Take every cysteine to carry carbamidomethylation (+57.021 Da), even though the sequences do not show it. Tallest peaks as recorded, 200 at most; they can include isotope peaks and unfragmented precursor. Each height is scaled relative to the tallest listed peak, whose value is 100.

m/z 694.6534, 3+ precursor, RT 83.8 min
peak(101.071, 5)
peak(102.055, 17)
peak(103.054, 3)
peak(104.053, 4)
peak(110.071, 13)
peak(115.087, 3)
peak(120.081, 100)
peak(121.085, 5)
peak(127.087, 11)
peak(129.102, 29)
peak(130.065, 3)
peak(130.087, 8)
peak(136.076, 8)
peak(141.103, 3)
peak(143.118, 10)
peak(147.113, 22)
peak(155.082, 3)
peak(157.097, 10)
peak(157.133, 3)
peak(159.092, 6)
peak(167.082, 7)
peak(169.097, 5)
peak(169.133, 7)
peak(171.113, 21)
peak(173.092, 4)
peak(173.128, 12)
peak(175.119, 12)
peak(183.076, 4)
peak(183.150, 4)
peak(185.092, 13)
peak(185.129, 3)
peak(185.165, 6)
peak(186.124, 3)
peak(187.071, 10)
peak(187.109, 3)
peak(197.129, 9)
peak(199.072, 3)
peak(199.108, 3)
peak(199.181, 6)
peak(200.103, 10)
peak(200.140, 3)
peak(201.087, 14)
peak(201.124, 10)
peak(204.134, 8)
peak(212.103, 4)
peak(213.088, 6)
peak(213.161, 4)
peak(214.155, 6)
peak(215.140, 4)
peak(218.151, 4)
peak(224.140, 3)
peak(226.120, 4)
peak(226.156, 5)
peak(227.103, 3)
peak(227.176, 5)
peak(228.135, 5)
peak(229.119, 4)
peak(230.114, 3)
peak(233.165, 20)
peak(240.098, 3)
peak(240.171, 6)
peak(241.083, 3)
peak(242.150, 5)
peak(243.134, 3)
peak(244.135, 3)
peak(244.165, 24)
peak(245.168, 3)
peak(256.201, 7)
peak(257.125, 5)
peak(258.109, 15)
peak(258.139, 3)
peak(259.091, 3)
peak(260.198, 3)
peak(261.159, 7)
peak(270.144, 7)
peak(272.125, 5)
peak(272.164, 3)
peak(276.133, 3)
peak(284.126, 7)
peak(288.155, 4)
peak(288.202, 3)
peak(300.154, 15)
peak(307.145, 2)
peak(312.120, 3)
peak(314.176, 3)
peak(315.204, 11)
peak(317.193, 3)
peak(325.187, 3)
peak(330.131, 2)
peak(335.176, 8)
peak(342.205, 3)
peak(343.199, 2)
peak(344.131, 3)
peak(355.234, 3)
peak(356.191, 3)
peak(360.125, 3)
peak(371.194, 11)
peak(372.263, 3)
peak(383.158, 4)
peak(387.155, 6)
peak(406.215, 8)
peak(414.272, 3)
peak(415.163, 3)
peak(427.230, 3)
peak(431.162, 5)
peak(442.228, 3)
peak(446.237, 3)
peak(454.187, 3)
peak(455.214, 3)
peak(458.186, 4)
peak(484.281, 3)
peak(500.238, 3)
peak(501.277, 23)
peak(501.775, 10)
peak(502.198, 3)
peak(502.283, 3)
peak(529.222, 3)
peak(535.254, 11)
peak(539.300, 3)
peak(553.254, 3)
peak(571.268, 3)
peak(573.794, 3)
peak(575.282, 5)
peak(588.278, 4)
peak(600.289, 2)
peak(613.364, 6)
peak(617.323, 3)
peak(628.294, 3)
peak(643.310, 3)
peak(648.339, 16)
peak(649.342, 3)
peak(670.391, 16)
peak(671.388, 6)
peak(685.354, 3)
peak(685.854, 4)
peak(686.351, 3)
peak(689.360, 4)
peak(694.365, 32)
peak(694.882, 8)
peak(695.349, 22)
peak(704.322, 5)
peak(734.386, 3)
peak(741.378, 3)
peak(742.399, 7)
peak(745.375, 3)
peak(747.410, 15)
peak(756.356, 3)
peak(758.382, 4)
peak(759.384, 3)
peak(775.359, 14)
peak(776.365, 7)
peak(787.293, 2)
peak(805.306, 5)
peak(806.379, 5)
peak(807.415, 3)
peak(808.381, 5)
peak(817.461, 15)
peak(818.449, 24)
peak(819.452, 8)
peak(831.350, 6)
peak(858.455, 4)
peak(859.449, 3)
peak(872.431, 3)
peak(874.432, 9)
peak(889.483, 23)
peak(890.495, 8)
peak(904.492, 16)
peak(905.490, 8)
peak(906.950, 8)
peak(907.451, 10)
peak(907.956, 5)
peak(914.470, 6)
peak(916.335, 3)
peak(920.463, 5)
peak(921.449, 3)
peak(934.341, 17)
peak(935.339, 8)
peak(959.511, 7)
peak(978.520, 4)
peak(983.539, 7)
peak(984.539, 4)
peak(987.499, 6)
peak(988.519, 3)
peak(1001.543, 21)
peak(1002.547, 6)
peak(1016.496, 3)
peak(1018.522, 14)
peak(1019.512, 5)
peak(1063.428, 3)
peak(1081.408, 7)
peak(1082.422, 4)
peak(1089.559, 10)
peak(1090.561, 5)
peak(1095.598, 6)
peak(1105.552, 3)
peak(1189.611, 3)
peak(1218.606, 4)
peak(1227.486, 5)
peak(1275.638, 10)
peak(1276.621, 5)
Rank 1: APDMSSSEEFPSFGAQVAPK
Match confidence: 99%
Other candidates: nothing close
Modifications: none; Molecular formula: C91H136N22O32S; Precursor error: -1.3 ppm; Intensity explained: 32%; Observed mass: 2080.938 Da; Residues whose order the peaks leave open: A1-P2, S6-E8, A15-Q16
Fragment matches:
Imm-Q	101.071
Imm-E	102.055
Imm-M	104.053
Imm-F	120.081
Imm-F iso1	121.085
y1-H2O	129.102
y1-NH3	130.087
a2	141.103
y1	147.113
b2	169.097
y2-H2O	226.156
y2	244.165
y2 iso1	245.168
int. GAQ	257.125
int. FGA	276.133
b3	284.126
y3	315.204
int. PDM	344.131
int. GAQV	356.191
y4	414.272
b4	415.163
int. PDMS	431.162
y10(2+)	501.277
y10(2+) iso1	501.775
b5	502.198
int. PSFGAQ	588.278
y6	613.364
y7	670.391
b8-H2O	787.293
b8	805.306
y8	817.461
y9	904.492
y9 iso1	905.490
b9-H2O	916.335
b9	934.341
b9 iso1	935.339
y10-H2O	983.539
y10-H2O iso1	984.539
y10	1001.543
y10 iso1	1002.547
b10	1081.408

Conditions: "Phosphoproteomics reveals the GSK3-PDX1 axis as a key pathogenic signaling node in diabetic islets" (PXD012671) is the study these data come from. Species in the dataset: Homo sapiens and Mus musculus. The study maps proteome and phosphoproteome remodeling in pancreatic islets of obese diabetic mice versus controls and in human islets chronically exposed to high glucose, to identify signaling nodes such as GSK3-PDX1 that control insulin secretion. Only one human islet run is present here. The proteins underwent trypsin digestion. Spectra from Q Exactive, fragmentation method HCD.